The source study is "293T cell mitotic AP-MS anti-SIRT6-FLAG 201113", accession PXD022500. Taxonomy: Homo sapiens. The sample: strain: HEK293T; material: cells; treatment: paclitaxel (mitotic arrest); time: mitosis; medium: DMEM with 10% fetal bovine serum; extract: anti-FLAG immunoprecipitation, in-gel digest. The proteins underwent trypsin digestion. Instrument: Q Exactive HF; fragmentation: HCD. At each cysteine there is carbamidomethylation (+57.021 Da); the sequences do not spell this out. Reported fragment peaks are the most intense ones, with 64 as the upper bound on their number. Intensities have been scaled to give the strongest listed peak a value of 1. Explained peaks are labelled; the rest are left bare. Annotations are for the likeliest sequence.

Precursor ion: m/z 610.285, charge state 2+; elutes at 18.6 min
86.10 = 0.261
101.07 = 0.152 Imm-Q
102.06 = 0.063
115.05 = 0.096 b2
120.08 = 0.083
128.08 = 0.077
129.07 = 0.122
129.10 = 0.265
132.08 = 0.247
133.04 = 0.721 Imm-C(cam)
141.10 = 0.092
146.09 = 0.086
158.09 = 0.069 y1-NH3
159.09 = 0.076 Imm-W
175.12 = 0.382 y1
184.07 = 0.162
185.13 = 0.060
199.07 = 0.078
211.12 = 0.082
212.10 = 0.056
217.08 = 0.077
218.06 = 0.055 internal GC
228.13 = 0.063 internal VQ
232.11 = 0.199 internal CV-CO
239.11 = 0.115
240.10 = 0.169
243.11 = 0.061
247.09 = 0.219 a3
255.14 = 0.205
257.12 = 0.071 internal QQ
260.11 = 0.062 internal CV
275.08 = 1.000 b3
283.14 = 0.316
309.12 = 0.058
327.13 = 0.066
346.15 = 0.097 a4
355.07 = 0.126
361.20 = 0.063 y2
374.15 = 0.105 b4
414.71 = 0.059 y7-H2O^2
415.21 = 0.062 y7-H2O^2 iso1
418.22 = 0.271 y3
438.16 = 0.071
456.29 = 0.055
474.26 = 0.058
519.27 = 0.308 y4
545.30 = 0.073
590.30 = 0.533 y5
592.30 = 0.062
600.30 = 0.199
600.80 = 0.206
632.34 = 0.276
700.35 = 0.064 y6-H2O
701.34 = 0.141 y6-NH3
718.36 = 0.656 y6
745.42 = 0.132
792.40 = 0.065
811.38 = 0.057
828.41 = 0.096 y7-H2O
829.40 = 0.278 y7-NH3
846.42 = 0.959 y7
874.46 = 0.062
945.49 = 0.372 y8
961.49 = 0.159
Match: GGCVQQATGWR 0.99
Chemical formula: C50H78N18O16S; Intensity explained: 62%; Cleavages seen: 9 of 10; Protein's organism: Homo sapiens; Precursor neutral mass: 1218.555 Da